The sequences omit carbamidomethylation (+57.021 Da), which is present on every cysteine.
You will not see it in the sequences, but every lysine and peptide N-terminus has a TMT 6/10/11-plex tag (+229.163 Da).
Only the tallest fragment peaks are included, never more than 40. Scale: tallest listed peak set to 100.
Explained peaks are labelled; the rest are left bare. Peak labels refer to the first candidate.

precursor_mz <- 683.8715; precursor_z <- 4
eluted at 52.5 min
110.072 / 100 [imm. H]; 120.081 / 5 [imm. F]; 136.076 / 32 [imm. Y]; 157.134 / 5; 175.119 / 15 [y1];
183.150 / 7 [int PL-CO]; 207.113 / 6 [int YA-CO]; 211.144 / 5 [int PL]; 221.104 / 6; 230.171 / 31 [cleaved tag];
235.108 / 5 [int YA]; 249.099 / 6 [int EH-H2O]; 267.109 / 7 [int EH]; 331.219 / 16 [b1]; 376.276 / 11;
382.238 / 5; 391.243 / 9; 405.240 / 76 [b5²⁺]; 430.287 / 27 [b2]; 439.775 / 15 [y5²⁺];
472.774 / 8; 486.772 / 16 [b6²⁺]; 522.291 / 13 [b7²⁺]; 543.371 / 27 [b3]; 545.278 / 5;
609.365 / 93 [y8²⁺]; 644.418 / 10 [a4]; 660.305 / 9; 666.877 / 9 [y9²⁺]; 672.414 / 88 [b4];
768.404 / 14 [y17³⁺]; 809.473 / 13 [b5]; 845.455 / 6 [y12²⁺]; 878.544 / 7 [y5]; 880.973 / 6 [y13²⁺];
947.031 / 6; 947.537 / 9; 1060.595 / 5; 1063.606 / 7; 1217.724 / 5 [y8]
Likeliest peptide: TVLEHYALEDDPLEAFKQR 99%
Modified residues: only the fixed ones
Calculated monoisotopic mass: 2731.4587 Da
Matched intensity: 88%
Backbone bonds with an ion: 11 of 18
Source protein: Mitochondrial import inner membrane translocase subunit TIM50 (Timm50, Q9D880)
Residues: 296-314
Taxon: Mus musculus
Neutral mass: 2731.457 Da

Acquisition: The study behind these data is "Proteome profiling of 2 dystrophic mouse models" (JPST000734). Species of origin: Mus musculus. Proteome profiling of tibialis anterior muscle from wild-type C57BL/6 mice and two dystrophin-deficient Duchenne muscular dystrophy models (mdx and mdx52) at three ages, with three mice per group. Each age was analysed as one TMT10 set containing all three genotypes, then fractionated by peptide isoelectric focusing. Protein digestion was performed with trypsin. The mass spectrometer used was Q Exactive, with HCD as the fragmentation method.